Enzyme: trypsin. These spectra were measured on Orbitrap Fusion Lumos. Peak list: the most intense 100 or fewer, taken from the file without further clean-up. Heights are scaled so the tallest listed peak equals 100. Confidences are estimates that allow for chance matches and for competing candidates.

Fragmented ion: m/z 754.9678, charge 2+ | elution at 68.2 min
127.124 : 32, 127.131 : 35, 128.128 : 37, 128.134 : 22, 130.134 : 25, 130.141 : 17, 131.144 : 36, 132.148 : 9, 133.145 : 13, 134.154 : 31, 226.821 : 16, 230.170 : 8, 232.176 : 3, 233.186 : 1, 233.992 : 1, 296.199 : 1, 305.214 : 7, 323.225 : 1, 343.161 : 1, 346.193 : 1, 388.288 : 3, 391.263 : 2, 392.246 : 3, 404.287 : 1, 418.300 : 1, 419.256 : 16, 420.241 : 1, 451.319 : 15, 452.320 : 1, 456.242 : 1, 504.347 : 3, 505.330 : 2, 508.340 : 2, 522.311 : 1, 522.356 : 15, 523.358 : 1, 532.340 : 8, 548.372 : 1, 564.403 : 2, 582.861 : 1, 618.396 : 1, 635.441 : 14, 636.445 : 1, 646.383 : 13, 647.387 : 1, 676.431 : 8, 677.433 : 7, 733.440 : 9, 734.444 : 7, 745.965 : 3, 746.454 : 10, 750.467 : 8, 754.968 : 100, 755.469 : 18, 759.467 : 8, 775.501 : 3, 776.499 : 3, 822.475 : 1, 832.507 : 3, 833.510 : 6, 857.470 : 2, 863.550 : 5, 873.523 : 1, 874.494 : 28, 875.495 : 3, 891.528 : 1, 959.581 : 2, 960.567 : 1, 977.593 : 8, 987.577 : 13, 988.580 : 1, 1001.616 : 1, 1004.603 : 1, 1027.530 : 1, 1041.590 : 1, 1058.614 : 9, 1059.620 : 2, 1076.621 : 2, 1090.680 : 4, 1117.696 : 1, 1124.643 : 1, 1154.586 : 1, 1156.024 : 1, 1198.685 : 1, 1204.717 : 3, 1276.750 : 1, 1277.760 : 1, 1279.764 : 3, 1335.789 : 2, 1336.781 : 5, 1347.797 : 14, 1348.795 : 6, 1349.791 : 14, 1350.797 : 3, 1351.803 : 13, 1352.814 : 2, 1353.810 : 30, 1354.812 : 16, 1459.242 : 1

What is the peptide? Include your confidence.
  [TMTpro]-NINLDIAK[TMTpro]: firm

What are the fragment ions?
127.12 reporter ion, 127.13 reporter ion, 128.13 reporter ion, 128.13 reporter ion, 130.13 reporter ion, 130.14 reporter ion, 131.14 reporter ion, 132.15 reporter ion, 133.15 reporter ion, 134.15 reporter ion, 305.21 whole tag, 343.16 internal-NLD, 391.26 a1, 419.26 b1, 451.32 y1, 452.32 y1 isotope, 456.24 internal-INLD, 504.35 a2, 505.33 y2-NH3, 522.36 y2, 523.36 y2 isotope, 532.34 b2, 635.44 y3, 636.45 y3 isotope, 646.38 b3, 647.39 b3 isotope, 733.44 y4-NH3, 734.44 y4-NH3 isotope, 745.97 parent-H2O++, 746.45 parent-NH3++, 750.47 y4, 754.97 parent++, 755.47 parent++ isotope, 759.47 b4, 857.47 b5-NH3, 863.55 y5, 874.49 b5, 875.50 b5 isotope, 959.58 y6-H2O, 960.57 y6-NH3, 977.59 y6, 987.58 b6, 988.58 b6 isotope, 1041.59 b7-NH3, 1058.61 b7, 1059.62 b7 isotope, 1090.68 y7

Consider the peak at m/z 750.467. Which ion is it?
That peak, m/z 750.467, is y4: the last 4 residues (DIAK), charge 1+.

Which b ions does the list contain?
b1, b2, b3, b4, b5, b6 and b7.